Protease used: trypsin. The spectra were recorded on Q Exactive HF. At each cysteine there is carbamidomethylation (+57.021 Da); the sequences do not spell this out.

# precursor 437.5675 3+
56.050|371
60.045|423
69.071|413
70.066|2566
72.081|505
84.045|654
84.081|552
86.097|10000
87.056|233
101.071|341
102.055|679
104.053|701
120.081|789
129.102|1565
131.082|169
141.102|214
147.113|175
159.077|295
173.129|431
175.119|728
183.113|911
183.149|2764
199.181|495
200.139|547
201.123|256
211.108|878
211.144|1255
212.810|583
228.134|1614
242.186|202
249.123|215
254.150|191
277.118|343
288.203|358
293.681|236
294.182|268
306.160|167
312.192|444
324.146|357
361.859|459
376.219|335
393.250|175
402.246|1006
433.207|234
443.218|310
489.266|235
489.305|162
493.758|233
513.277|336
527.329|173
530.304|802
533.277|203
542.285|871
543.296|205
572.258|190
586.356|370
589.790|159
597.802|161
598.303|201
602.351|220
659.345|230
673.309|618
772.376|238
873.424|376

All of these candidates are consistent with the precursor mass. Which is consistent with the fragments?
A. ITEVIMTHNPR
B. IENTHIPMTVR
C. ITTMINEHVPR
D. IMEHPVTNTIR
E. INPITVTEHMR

E, peptide INPITVTEHMR. Looking at matched b and y ions, we get 1 for A, 1 for B, 1 for C, 2 for D and 10 for E.

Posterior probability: 99%
Labelled peaks:
70.07: imm. P
72.08: imm. V
84.05: imm. E-H2O
86.10: imm. L/I
87.06: imm. N
102.06: imm. E
104.05: imm. M
173.13: int(TV-CO)
175.12: y1
183.11: int(TV-H2O)
183.15: int(PI-CO)
200.14: a2
201.12: int(TV)
211.11: b2-NH3
211.14: int(PI)
228.13: b2
294.18: int(PIT-H2O)
306.16: y2
312.19: int(PIT)
361.86: y9+++
443.22: y3
493.76: y8++
533.28: y9-H2O++
542.29: y9++
572.26: y4
673.31: y5
772.38: y6
873.42: y7